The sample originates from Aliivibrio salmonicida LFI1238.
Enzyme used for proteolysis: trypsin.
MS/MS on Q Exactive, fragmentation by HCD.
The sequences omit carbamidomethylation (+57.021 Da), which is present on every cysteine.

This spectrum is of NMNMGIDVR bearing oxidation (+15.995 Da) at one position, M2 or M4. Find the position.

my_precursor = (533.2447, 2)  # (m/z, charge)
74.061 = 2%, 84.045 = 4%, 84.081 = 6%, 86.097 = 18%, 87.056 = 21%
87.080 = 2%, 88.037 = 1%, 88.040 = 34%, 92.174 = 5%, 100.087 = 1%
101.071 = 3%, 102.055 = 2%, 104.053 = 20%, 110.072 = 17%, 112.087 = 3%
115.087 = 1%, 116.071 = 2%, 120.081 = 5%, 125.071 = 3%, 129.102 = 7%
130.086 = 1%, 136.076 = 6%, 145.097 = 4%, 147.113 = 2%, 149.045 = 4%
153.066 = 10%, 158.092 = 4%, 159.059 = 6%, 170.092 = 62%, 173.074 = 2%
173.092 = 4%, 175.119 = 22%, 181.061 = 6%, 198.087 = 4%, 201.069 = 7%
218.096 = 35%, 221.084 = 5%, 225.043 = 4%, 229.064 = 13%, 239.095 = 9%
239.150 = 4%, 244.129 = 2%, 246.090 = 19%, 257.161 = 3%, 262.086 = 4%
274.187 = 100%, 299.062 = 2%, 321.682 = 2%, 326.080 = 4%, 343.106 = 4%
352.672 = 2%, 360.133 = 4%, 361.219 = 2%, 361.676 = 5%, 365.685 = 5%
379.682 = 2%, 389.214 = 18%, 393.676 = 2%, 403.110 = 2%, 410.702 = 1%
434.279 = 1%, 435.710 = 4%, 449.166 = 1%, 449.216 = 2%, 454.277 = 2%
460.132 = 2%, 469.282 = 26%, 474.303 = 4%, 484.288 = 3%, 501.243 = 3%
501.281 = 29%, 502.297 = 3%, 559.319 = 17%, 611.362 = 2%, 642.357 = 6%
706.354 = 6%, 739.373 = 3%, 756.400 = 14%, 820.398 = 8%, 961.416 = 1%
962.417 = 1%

Supporting ion data: b2 at 246.090, y6 at 706.354 and y7 at 820.398. Fit: M4, not M2. The modification sits at M4, so the peptide is NMNM[Oxidation]GIDVR.

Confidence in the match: confident
Fragment ions:
ion	m/z
y1	175.12
y2	274.19
y3	389.21
y4	502.30
y5	559.32
y6	706.35
y7	820.40
y7 2+	410.70
b2	246.09
b3	360.13
y1-NH3	158.09
y2-NH3	257.16
y4-H2O	484.29
y6-CH4SO	642.36
y7-CH4SO	756.40
b2-NH3	229.06
b3-NH3	343.11
a1	87.06
a2	218.10
p-CH4SO 2+	501.24
NM[Oxidation] internal	262.09
immonium L/I	86.10
immonium D	88.04
immonium M	104.05
immonium R-NH3	112.09